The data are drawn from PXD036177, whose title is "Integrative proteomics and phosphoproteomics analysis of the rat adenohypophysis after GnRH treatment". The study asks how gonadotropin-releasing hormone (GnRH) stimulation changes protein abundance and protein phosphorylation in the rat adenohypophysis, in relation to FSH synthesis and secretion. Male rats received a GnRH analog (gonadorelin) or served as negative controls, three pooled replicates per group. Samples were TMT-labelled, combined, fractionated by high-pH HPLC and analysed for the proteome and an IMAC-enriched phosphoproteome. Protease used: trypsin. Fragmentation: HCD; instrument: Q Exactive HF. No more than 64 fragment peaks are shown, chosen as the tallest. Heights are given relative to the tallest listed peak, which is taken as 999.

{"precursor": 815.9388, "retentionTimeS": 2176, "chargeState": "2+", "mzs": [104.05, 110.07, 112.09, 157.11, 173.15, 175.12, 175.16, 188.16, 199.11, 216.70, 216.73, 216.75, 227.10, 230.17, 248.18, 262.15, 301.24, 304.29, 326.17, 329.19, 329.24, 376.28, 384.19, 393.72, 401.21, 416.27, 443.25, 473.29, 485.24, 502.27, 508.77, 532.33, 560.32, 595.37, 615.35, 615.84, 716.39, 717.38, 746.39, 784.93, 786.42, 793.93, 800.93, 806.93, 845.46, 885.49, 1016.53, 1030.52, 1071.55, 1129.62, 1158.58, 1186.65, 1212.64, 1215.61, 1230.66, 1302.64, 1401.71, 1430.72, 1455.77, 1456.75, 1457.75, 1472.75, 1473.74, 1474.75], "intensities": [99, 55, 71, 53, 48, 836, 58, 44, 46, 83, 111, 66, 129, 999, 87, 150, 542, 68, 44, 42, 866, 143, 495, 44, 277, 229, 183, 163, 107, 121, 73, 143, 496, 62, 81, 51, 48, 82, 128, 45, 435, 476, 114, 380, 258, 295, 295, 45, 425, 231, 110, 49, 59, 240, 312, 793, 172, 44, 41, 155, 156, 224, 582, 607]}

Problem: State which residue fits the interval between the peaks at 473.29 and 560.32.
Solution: The interval measures 87.03 and matches serine (S), residue mass 87.03.

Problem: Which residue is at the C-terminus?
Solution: Arginine, i.e. R.

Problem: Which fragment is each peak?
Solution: tag ion = 230.17; b1 = 329.24; y1 = 175.12; y12 = 1302.64; a1 = 301.24; b4 = 560.32; y3-NH3 = 384.19; b6 = 786.42; y9 = 1071.55; parent-H2O++ = 806.93; b10 = 1230.66; b7 = 885.49; b8 = 1016.53; y3 = 401.21; y7 = 845.46; y11 = 1215.61; b9 = 1129.62; b2 = 416.27; b3 = 473.29; a4 = 532.33; PE internal = 227.10; y6 = 746.39; y4 = 502.27; y10 = 1158.58; y4-NH3 = 485.24; immonium M = 104.05; y5 = 615.35; immonium R-NH3 = 112.09; b10-H2O = 1212.64; y1-H2O = 157.11; TP internal = 199.11; PEV internal = 326.17

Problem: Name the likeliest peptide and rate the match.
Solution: [TMT6plex]-VSGSPEVMLTPER (0.99)

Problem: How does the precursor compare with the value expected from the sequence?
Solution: From the calculated m/z, 815.9372, an error of +1.9 ppm follows.

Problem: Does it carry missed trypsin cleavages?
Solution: It has none.

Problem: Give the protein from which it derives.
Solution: D-2-hydroxyglutarate dehydrogenase, mitochondrial (D2hgdh, P84850), residues 53 to 65; the same sequence is also encoded elsewhere (other genes: 1).